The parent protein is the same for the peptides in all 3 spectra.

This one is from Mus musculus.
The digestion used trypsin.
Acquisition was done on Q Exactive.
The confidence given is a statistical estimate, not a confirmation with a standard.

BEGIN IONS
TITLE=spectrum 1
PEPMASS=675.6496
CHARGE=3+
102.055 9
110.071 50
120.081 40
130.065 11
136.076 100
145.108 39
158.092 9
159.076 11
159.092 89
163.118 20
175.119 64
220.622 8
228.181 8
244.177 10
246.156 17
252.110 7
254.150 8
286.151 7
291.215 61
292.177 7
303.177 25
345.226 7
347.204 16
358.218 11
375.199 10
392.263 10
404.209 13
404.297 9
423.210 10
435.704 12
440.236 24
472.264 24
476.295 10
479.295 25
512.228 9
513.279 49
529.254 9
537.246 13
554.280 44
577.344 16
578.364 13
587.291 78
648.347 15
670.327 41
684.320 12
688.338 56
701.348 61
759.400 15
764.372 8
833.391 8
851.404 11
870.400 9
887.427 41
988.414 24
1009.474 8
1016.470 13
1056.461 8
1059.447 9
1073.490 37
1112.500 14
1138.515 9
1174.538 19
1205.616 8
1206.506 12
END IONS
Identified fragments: 175.12 -> y1, 303.18 -> y2, 440.24 -> y3, 220.62 -> y3(2+), 554.28 -> y4, 701.35 -> y5, 887.43 -> y6, 1016.47 -> y7, 1073.49 -> y8, 537.25 -> y8(2+), 1174.54 -> y9, 244.18 -> b1, 358.22 -> b2, 472.26 -> b3, 587.29 -> b4, 688.34 -> b5, 851.40 -> b6, 1009.47 -> b8, 1138.52 -> b9, 158.09 -> y1-NH3, 286.15 -> y2-NH3, 423.21 -> y3-NH3, 684.32 -> y5-NH3, 870.40 -> y6-NH3, 435.70 -> y6-NH3(2+), 1056.46 -> y8-NH3, 670.33 -> b5-H2O, 833.39 -> b6-H2O, 159.08 -> TG internal, 252.11 -> NH internal, 102.06 -> imm. E, 110.07 -> imm. H, 120.08 -> imm. F, 136.08 -> imm. Y, 159.09 -> imm. W, 145.11 -> intact tag
Best match: [+144.1021]-VNNDTYTGEWFNHQR
Confidence: high

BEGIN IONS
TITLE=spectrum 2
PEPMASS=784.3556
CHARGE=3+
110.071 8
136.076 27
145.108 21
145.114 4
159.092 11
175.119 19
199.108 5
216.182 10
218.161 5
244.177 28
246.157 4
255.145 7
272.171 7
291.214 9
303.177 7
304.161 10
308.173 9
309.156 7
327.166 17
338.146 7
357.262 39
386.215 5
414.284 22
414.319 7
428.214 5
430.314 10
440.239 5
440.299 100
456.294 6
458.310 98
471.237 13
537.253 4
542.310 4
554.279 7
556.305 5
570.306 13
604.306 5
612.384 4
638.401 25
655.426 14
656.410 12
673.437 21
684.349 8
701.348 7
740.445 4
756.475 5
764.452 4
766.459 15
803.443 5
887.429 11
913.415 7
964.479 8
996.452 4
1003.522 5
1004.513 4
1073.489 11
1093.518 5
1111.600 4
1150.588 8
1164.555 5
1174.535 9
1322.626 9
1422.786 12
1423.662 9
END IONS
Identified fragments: 175.12 -> y1, 303.18 -> y2, 440.24 -> y3, 554.28 -> y4, 701.35 -> y5, 887.43 -> y6, 1073.49 -> y8, 537.25 -> y8(2+), 1174.54 -> y9, 308.17 -> b1, 471.24 -> b2, 570.31 -> b3, 684.35 -> b4, 913.42 -> b6, 996.45 -> b7-H2O, 542.31 -> a3, 110.07 -> imm. H, 136.08 -> imm. Y, 159.09 -> imm. W, 145.11 -> intact tag
Best match: [+144.1021]-YYVNNDTYTGEWFNHQR
Confidence: high

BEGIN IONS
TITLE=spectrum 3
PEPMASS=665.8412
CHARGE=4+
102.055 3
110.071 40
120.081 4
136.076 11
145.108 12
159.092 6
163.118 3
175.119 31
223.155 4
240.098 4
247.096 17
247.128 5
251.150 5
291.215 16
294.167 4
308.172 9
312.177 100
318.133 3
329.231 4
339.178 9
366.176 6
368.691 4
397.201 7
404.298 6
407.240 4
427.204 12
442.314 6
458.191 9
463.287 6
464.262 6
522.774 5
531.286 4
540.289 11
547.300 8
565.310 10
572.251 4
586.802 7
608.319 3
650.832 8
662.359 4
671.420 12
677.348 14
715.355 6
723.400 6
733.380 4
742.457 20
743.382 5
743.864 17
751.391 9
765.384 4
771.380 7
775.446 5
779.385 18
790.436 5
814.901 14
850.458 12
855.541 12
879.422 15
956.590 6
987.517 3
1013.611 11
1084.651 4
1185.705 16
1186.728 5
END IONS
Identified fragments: 175.12 -> y1, 312.18 -> y2, 427.20 -> y3, 540.29 -> y4, 677.35 -> y5, 339.18 -> y5(2+), 790.44 -> y6, 308.17 -> b1, 407.24 -> b2, 464.26 -> b3, 565.31 -> b4, 751.39 -> b5, 850.46 -> b6, 987.52 -> b7, 522.77 -> b8(2+), 586.80 -> b9(2+), 650.83 -> b10(2+), 715.36 -> b11(2+), 743.86 -> b12(2+), 779.39 -> b13(2+), 814.90 -> b14(2+), 879.42 -> b15(2+), 294.17 -> y2-H2O, 547.30 -> b4-H2O, 733.38 -> b5-H2O, 723.40 -> a5, 223.16 -> IH-CO internal, 251.15 -> IH internal, 366.18 -> HLN[+0.9840] internal, 102.06 -> imm. E, 110.07 -> imm. H, 136.08 -> imm. Y, 159.09 -> imm. W, 145.11 -> intact tag
Best match: [+144.1021]-YVGTWVHGQQEGAAELIHLN[+0.9840]HR
Confidence: high

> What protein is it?
Radial spoke head 1 homolog (Rsph1, Q8VIG3).

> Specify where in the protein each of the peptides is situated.
YYVNNDTYTGEWFNHQR (106-122), VNNDTYTGEWFNHQR (108-122), YVGTWVHGQQEGAAELIHLNHR (137-158).

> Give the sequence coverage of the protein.
That is 39 of 301 residues, so 13%.